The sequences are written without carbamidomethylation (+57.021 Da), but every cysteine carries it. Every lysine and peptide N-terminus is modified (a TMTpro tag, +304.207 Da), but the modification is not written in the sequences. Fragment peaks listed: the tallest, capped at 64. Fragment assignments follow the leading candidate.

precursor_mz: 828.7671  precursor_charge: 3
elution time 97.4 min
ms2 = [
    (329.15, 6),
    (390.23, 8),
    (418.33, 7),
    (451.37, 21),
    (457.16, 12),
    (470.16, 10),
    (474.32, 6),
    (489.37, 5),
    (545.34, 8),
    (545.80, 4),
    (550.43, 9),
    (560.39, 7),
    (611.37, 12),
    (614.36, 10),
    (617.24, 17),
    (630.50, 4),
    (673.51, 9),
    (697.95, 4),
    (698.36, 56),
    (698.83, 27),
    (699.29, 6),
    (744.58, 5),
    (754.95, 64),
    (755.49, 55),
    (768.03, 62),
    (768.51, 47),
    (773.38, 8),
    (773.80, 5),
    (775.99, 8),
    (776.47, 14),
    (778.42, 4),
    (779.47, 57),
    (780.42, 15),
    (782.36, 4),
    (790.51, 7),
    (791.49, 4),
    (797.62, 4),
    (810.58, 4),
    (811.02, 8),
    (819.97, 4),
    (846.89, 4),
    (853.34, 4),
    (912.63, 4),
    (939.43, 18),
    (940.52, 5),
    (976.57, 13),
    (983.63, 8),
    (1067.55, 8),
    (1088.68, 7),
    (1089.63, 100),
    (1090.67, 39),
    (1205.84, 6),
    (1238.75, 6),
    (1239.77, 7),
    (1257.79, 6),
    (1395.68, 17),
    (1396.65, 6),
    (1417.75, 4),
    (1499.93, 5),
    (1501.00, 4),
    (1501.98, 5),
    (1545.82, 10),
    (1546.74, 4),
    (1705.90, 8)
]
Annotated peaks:
451.37 → y1 +K
611.37 → y2 +C
779.47 → y4 +PA
390.23 → y4^2
939.43 → y5 +C
470.16 → y5^2
1067.55 → y7 +GA
614.36 → y8^2 +C
1395.68 → y10 +PA
698.36 → y10^2
754.95 → y11^2 +L
630.50 → b3 +VLL
790.51 → b4 +C
976.57 → b5 +W
1089.63 → b6 +L
1257.79 → b8 +PA
1417.75 → b9 +C
1545.82 → b11 +GA
1705.90 → b12 +C
1239.77 → b8-18
489.37 → a2
780.42 → y4 isotope
791.49 → b4 isotope
940.52 → y5 isotope
1090.67 → b6 isotope
1396.65 → y10 isotope
1546.74 → b11 isotope
Rank 1: VLLCWLPACGACPACK
Match confidence: 99%
Also possible: nothing close
Modified residues: only the fixed ones; Molecular formula: C97[13C]14H180N24[15N]4O27S4; Monoisotopic mass: 2483.2807 Da; Precursor mass error: -0.5 ppm; Matched intensity: 56%; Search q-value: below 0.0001; Protein match: Alcohol dehydrogenase (KY5_2365c, A0A291Q7B1); Protein positions: 83-98; Precursor neutral mass: 2483.279 Da

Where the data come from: Sampled organism(s): Streptomyces formicae. The sample: material: whole-cell biomass; medium: SFM agar; time: 5 days growth. Protease: trypsin. Instrument: Orbitrap Eclipse; fragmentation: CID. MS2 resolution: low (0.5 m/z tolerance).